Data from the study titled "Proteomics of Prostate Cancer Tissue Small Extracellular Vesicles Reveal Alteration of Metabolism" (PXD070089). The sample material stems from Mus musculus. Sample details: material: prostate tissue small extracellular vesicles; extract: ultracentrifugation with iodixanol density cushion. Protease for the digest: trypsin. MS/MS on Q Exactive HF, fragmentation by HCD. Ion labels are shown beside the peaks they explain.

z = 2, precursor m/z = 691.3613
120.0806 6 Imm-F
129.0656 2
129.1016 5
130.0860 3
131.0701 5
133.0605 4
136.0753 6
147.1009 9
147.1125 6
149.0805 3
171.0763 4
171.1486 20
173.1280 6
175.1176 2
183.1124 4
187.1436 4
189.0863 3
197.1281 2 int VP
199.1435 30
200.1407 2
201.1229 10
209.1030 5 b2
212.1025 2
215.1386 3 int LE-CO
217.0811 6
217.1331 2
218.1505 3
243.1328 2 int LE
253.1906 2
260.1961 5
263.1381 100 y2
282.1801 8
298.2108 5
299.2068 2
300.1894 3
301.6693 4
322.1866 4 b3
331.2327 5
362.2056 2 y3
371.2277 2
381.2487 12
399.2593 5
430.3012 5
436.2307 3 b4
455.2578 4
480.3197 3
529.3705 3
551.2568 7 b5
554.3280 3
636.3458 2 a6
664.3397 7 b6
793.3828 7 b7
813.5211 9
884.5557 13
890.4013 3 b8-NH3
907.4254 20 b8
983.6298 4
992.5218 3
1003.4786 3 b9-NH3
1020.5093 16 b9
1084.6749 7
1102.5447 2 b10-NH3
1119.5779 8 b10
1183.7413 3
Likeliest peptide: AHLNDLENIVPF (secure)
Precursor error: +3.1 ppm
Matched intensity: 45%
Bonds covered: 9 of 11
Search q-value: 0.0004
Organism: Mus musculus